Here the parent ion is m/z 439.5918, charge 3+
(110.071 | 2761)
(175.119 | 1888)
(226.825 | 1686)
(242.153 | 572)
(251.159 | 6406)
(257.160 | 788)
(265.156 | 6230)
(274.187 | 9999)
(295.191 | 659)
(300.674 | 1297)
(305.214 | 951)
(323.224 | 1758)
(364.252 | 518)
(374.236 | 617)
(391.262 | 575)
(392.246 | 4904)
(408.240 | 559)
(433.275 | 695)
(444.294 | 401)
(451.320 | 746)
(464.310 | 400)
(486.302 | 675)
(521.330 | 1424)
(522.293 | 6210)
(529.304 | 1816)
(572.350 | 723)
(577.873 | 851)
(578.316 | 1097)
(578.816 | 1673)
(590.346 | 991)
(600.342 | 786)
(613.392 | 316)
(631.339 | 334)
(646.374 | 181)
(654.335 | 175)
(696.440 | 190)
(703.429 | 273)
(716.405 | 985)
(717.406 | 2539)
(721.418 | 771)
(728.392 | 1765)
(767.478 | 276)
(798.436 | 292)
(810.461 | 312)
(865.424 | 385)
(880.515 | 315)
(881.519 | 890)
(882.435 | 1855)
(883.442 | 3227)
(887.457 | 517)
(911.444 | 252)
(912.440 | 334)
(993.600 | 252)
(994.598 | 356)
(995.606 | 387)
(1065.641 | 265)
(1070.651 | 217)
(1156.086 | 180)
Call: (+304.21)-QRPELDVR (prob. 99%)
Mods: a TMTpro tag on the N-terminus | Formula: C50[13C]7H98N16[15N]2O17 | Calculated mass: 1315.7533 Da | Mass error: +0.2 ppm | Matched intensity: 32% | Observed mass: 1315.754 Da
Peak labels: {"175.119": "y1", "257.160": "y2-NH3", "274.187": "y2", "295.191": "b2 2+", "305.214": "whole tag", "408.240": "b4 2+", "433.275": "b1", "522.293": "b6 2+", "572.350": "b2-NH3", "631.339": "y5", "728.392": "y6", "798.436": "b4-NH3"}

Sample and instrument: The protease used was trypsin. MS instrument: Orbitrap Fusion Lumos.